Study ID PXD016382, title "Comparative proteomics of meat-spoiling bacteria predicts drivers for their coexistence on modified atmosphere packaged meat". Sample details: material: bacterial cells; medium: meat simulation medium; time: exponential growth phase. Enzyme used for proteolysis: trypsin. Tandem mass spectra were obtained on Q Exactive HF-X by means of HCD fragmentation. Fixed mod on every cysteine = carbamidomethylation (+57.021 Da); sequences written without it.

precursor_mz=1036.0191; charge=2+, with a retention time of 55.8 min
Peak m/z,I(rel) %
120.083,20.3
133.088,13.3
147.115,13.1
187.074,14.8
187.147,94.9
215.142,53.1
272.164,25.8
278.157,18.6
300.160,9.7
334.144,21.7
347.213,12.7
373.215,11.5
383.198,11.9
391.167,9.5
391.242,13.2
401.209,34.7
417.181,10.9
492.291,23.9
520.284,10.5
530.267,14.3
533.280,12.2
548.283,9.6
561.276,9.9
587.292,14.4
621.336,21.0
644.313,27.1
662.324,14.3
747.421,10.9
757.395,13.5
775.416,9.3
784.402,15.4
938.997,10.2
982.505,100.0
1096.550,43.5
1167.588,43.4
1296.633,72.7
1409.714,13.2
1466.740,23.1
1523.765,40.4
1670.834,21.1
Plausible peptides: {"TIGEFGGIEANPTYETLMK": "almost certain, 99%"}
Mods: none
Precursor error: +12.4 ppm
Explained intensity: 92%
Backbone bonds with an ion: 16 of 18
Stretches of unproven order: T1-I2, P12-T13
Fragment assignments: 120.08 [F immonium]; 147.12 [y1]; 187.07 [internal GE]; 187.15 [a2]; 215.14 [b2]; 272.16 [b3]; 278.16 [y2]; 300.16 [internal IGE]; 334.14 [internal GEF]; 373.22 [a4]; 383.20 [b4-H2O]; 391.17 [internal GEFG]; 391.24 [y3]; 401.21 [b4]; 492.29 [y4]; 520.28 [a5]; 530.27 [b5-H2O]; 548.28 [b5]; 587.29 [b6-H2O]; 621.34 [y5]; 644.31 [b7-H2O]; 662.32 [b7]; 757.40 [b8-H2O]; 775.42 [b8]; 784.40 [y6]; 982.51 [y8]; 1096.55 [y9]; 1167.59 [y10]; 1296.63 [y11]; 1409.71 [y12]; 1466.74 [y13]; 1523.77 [y14]; 1670.83 [y15]